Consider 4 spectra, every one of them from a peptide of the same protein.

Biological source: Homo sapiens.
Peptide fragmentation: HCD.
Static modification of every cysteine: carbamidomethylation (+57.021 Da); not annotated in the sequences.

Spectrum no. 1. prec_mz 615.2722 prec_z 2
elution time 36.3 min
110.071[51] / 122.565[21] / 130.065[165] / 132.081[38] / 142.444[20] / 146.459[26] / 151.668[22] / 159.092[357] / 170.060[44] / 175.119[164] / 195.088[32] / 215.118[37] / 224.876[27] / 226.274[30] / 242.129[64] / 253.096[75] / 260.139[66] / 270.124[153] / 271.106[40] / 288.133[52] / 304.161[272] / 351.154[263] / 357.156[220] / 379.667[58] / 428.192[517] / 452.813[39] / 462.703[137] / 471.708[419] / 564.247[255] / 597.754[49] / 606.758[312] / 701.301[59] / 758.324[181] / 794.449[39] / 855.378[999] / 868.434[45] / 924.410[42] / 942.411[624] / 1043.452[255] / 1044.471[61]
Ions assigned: 175.119 y1; 304.161 y2; 564.247 y4; 701.301 y5; 351.154 y5(2+); 758.324 y6; 379.667 y6(2+); 855.378 y7; 428.192 y7(2+); 942.411 y8; 471.708 y8(2+); 1043.452 y9; 288.133 b2; 924.410 y8-18; 462.703 y8-18(2+); 270.124 b2-18; 357.156 b3-18; 260.139 a2; 606.758 precursor-17(2+); 195.088 int GH; 110.071 imm H; 159.092 imm W
Ranked matches:
1. WTSPGHMEER (0.99)

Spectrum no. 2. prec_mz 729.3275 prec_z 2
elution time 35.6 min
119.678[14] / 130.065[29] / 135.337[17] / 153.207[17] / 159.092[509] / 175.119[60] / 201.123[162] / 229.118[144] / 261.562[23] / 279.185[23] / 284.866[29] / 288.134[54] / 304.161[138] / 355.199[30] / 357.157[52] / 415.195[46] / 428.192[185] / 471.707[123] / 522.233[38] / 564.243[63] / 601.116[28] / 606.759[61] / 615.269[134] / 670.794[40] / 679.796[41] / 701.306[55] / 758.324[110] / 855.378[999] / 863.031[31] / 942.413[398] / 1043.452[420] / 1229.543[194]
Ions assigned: 175.119 y1; 304.161 y2; 564.243 y4; 701.306 y5; 758.324 y6; 855.378 y7; 428.192 y7(2+); 942.413 y8; 471.707 y8(2+); 1043.452 y9; 522.233 y9(2+); 1229.543 y10; 615.269 y10(2+); 679.796 y11(2+); 229.118 b2; 415.195 b3; 606.759 y10-17(2+); 670.794 y11-18(2+); 201.123 a2; 288.134 int WT; 159.092 imm W
Ranked matches:
1. VEWTSPGHMEER (0.99)

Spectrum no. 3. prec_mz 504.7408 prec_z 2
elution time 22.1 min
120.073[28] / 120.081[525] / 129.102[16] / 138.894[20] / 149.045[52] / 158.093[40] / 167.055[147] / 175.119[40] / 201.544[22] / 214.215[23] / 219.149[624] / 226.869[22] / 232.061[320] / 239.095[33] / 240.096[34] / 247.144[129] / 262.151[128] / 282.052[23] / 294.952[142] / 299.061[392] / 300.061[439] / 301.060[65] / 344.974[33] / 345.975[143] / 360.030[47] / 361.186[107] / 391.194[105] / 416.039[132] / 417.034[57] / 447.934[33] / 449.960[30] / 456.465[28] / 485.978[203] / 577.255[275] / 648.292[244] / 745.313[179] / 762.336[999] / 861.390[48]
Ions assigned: 175.119 y1; 262.151 y2; 391.194 y3; 577.255 y5; 648.292 y6; 762.336 y7; 861.390 y8; 247.144 b2; 361.186 b3; 158.093 y1-17; 745.313 y7-17; 219.149 a2; 120.081 imm F
Ranked matches:
1. FVNAADESR (0.99)

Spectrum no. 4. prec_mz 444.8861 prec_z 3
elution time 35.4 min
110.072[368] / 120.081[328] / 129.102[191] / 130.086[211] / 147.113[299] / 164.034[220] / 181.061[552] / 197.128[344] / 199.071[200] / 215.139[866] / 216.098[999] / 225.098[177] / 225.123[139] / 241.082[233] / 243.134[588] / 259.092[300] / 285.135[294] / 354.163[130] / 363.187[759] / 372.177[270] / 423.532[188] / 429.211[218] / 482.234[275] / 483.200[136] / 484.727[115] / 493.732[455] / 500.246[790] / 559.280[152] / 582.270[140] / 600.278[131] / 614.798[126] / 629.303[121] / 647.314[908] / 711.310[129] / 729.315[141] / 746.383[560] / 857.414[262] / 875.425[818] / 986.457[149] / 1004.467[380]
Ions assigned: 147.113 y1; 363.187 y3; 500.246 y4; 647.314 y5; 746.383 y6; 875.425 y7; 1004.467 y8; 559.280 y9(2+); 216.098 b2; 129.102 y1-18; 130.086 y1-17; 482.234 y4-18; 629.303 y5-18; 857.414 y7-18; 429.211 y7-18(2+); 986.457 y8-18; 493.732 y8-18(2+); 614.798 y10-17(2+); 199.071 b2-17; 215.139 int LE-28; 225.098 int HS; 225.123 int LE-18; 241.082 int EE-18; 243.134 int LE; 259.092 int EE; 285.135 int FH; 354.163 int LEE-18; 372.177 int LEE; 110.072 imm H; 120.081 imm F
Ranked matches:
1. SQLEEVFHSEK (0.99)

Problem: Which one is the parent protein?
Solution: Serpin B13 (SERPINB13, Q9UIV8).

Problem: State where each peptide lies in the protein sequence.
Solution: SQLEEVFHSEK (51-61), FVNAADESR (137-145), VEWTSPGHMEER (268-279), WTSPGHMEER (270-279).

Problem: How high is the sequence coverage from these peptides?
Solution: They cover 32 of 391 residues (8%).